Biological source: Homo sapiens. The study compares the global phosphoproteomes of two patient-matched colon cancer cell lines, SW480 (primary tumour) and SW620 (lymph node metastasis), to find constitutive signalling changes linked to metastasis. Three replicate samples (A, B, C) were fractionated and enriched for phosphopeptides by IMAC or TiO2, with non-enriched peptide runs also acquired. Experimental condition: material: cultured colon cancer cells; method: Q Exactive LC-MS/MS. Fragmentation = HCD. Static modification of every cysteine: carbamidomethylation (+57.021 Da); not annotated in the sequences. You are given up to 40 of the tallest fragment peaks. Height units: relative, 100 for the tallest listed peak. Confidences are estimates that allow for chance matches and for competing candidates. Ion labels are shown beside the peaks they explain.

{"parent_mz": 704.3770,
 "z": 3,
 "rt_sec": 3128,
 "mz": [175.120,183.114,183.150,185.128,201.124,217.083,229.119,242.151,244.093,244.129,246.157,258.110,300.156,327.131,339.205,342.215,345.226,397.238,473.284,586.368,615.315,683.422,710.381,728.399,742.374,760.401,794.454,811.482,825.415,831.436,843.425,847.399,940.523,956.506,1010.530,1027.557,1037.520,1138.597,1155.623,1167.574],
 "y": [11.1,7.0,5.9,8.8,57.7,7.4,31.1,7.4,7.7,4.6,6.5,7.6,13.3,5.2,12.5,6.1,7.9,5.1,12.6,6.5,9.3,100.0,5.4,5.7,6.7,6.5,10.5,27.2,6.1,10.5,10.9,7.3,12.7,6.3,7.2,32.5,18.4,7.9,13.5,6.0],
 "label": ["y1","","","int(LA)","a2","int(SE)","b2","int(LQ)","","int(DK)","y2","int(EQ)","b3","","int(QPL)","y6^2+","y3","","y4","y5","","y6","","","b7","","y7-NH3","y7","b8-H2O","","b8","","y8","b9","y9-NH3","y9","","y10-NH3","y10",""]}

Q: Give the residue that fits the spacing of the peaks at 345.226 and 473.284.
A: Taking the difference yields 128.058, in agreement with glutamine (Q), residue mass 128.059.

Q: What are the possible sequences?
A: DLAADKQTLQSEQPLQVAR
Match confidence: confident, 99%

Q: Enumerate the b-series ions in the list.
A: b2, b3, b7, b8 and b9.

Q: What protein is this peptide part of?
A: 26S proteasome regulatory subunit 7 (PSMC2, P35998), residues 79 to 97.